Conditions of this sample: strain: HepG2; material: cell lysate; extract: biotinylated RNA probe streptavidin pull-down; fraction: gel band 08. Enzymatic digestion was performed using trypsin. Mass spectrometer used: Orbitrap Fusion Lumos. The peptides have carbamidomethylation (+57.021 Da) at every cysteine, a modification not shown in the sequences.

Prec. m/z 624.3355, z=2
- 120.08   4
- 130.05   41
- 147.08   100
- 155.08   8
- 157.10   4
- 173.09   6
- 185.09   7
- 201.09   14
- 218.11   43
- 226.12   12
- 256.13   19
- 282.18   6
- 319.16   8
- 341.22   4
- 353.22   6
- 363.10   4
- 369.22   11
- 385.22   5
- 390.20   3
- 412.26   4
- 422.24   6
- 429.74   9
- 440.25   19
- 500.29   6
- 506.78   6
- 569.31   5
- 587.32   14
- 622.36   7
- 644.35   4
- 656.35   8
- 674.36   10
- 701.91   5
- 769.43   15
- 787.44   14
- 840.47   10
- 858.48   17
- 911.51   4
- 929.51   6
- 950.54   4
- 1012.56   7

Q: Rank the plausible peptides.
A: SPALAFSLAATAQ, almost certain, 99%

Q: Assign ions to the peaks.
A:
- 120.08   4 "immonium F"
- 130.05   41 "y1-NH3"
- 147.08   100 "y1"
- 155.08   8 "internal AT-H2O"
- 157.10   4 "a2"
- 173.09   6 "internal AT"
- 185.09   7 "b2"
- 201.09   14 "y2-NH3"
- 218.11   43 "y2"
- 226.12   12 "unknown"
- 256.13   19 "b3"
- 282.18   6 "internal PAL"
- 319.16   8 "y3"
- 341.22   4 "a4"
- 353.22   6 "internal PALA"
- 363.10   4 "unknown"
- 369.22   11 "b4"
- 385.22   5 "unknown"
- 390.20   3 "y4"
- 412.26   4 "a5"
- 422.24   6 "b5-H2O"
- 429.74   9 "unknown"
- 440.25   19 "b5"
- 500.29   6 "internal PALAF"
- 506.78   6 "unknown"
- 569.31   5 "b6-H2O"
- 587.32   14 "b6"
- 622.36   7 "unknown"
- 644.35   4 "unknown"
- 656.35   8 "b7-H2O"
- 674.36   10 "b7"
- 701.91   5 "unknown"
- 769.43   15 "b8-H2O"
- 787.44   14 "b8"
- 840.47   10 "b9-H2O"
- 858.48   17 "b9"
- 911.51   4 "b10-H2O"
- 929.51   6 "b10"
- 950.54   4 "unknown"
- 1012.56   7 "b11-H2O"

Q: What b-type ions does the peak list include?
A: b2, b3, b4, b5, b6, b7, b8, b9 and b10.

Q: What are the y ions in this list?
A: y1, y2, y3 and y4.

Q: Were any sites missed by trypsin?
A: Zero.

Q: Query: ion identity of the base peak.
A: Assignment for m/z 147.08: y1, i.e. the last residue (Q), charge 1+.